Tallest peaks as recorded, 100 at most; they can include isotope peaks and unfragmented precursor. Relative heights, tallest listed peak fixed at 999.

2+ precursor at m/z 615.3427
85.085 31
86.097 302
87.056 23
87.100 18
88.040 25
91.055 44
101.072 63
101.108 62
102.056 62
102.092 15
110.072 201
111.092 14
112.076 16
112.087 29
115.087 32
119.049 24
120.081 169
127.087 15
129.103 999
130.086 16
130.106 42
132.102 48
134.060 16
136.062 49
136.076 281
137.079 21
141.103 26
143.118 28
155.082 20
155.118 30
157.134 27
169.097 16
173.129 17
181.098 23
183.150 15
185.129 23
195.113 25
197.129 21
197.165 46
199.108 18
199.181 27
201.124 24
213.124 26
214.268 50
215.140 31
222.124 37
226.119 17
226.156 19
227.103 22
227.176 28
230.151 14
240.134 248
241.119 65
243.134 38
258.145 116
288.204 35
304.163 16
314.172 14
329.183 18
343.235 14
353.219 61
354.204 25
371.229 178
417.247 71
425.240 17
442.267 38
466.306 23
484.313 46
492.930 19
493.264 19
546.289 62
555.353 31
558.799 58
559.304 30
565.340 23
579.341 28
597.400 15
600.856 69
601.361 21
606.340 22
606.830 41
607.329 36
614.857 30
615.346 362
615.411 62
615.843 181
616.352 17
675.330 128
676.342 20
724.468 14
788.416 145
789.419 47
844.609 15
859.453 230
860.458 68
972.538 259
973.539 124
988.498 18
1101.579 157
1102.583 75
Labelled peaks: 132.102 = y1 +L; 288.204 = y2 +R; 417.247 = y3 +E; 546.289 = y4 +E; 675.330 = y5 +E; 788.416 = y6 +L; 859.453 = y7 +A; 972.538 = y8 +L; 1101.579 = y9 +E; 258.145 = b2 +KE; 371.229 = b3 +L; 442.267 = b4 +A; 555.353 = b5 +L; 240.134 = b2-H2O; 241.119 = b2-NH3; 353.219 = b3-H2O; 354.204 = b3-NH3; 425.240 = b4-NH3; 101.108 = a1; 230.151 = a2; 343.235 = a3; 606.340 = precursor-H2O(2+); 606.830 = precursor-NH3(2+); 615.346 = precursor(2+); 157.134 = LA-CO internal; 185.129 = LA internal; 215.140 = EL-CO internal; 243.134 = EL internal; 314.172 = ELA internal; 86.097 = Imm-L/I; 102.056 = Imm-E; 112.087 = Imm-R-NH3; 87.100 = Imm-L/I isotope; 607.329 = precursor-NH3(2+) isotope; 615.843 = precursor(2+) isotope; 789.419 = y6 isotope; 860.458 = y7 isotope; 973.539 = y8 isotope; 1102.583 = y9 isotope
Call: KELALEEERL
Probability correct: 0.99
Runners-up: none found
Matched intensity: 52% | Organism: Homo sapiens | Measured neutral mass: 1228.671 Da | Residues the ladder does not order: none

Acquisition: Sample organism: Homo sapiens. HLA-I complexes immunoprecipitated with cross-linked W6/32 antibody from 10^8 cells, C18 desalting, iRT spike-in; Easy-nLC 1200 with 450 mm C18 column, 120 min gradient, Q Exactive HF-X, DDA Top20 and DIA. Recorded for this sample: strain: HAP1; material: cultured cells; extract: HLA class I immunopeptides (W6/32 immunoprecipitation). No protease digestion was performed before the peptides were measured. Fragmented using HCD.